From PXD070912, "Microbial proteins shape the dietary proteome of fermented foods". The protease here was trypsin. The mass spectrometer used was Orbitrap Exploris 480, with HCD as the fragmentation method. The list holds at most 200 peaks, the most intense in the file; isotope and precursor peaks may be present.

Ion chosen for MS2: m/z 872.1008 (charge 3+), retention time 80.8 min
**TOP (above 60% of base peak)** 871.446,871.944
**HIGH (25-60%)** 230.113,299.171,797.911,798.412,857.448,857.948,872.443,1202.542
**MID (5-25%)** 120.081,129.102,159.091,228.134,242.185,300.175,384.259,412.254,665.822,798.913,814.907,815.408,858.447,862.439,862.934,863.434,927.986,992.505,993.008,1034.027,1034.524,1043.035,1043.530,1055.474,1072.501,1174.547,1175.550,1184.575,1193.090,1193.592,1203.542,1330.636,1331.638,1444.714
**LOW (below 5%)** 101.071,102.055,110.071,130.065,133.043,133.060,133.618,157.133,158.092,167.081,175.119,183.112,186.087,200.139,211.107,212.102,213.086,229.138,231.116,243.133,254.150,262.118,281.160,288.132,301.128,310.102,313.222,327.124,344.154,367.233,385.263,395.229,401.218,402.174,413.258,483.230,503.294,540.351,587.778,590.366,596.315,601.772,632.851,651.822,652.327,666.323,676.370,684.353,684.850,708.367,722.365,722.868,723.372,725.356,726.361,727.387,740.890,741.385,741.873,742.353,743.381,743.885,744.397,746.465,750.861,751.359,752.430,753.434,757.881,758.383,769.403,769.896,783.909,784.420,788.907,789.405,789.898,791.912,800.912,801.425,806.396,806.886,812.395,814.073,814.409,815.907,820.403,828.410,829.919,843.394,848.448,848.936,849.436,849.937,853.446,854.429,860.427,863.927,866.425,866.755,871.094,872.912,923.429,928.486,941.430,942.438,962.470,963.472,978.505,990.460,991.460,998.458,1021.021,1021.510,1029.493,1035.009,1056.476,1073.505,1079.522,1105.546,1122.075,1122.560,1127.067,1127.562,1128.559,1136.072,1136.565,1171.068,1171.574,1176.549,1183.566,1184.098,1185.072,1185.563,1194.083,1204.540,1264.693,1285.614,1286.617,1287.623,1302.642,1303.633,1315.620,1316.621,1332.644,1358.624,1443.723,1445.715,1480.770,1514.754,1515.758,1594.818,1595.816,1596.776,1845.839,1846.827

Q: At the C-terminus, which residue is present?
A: Asparagine [N].

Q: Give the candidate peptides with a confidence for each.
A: LNALKPDNRIESEGGFIETWNPN (near certain, 99%)

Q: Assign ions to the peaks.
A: 102.055 [immonium E] | 120.081 [immonium F] | 133.060 [y1] | 158.092 [int NA-CO] | 159.091 [immonium W] | 186.087 [int NA] | 200.139 [a2] | 211.107 [b2-NH3] | 212.102 [y2-H2O] | 213.086 [y2-NH3] | 228.134 [b2] | 229.138 [b2 iso1] | 230.113 [y2] | 231.116 [y2 iso1] | 242.185 [int LK] | 243.133 [int IE] | 262.118 [int GGF] | 281.160 [b3-H2O] | 288.132 [int TW] | 299.171 [b3] | 300.175 [b3 iso1] | 301.128 [int WN] | 313.222 [int ALK] | 327.124 [y3-NH3] | 344.154 [y3] | 384.259 [a4] | 385.263 [a4 iso1] | 395.229 [b4-NH3] | 402.174 [int TWN] | 412.254 [b4] | 413.258 [b4 iso1] | 483.230 [int PDNR] | 540.351 [b5] | 596.315 [int PDNRI] | 632.851 [b11^2] | 676.370 [b12^2] | 725.356 [int PDNRIE] | 726.361 [int PDNRIE iso1] | 740.890 [b13^2] | 752.430 [b7] | 753.434 [b7 iso1] | 769.403 [b14^2] | 788.907 [b15-H2O^2] | 789.405 [b15-NH3^2] | 797.911 [b15^2] | 798.412 [b15^2 iso1] | 798.913 [b15^2 iso2] | 862.439 [b16-H2O^2] | 862.934 [b16-NH3^2] | 863.434 [b16-NH3^2 iso1] | 863.927 [b16-NH3^2 iso2] | 866.425 [precursor-NH3^3] | 866.755 [precursor-NH3^3 iso1] | 923.429 [y16-NH3^2] | 927.986 [b17^2] | 928.486 [b17^2 iso1] | 992.505 [b18^2] | 993.008 [b18^2 iso1] | 1034.027 [b19-H2O^2] | 1034.524 [b19-H2O^2 iso1] | 1043.035 [b19^2] | 1043.530 [b19^2 iso1] | 1127.067 [b20-H2O^2] | 1127.562 [b20-H2O^2 iso1] | 1136.072 [b20^2] | 1136.565 [b20^2 iso1] | 1184.098 [b21-H2O^2] | 1184.575 [b21-NH3^2] | 1185.072 [b21-NH3^2 iso1] | 1185.563 [b21-NH3^2 iso2] | 1193.090 [b21^2] | 1193.592 [b21^2 iso1] | 1194.083 [b21^2 iso2] | 1264.693 [b11] | 1480.770 [b13] | 1594.818 [b15] | 1595.816 [b15 iso1] | 1845.839 [y16-NH3] | 1846.827 [y16-NH3 iso1]

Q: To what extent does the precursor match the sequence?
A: The theoretical value, m/z 872.1014, yields a relative error of -0.7 ppm.

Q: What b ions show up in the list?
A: b2, b3, b4, b5, b7, b11, b12, b13, b14, b15, b17, b18, b19, b20 and b21.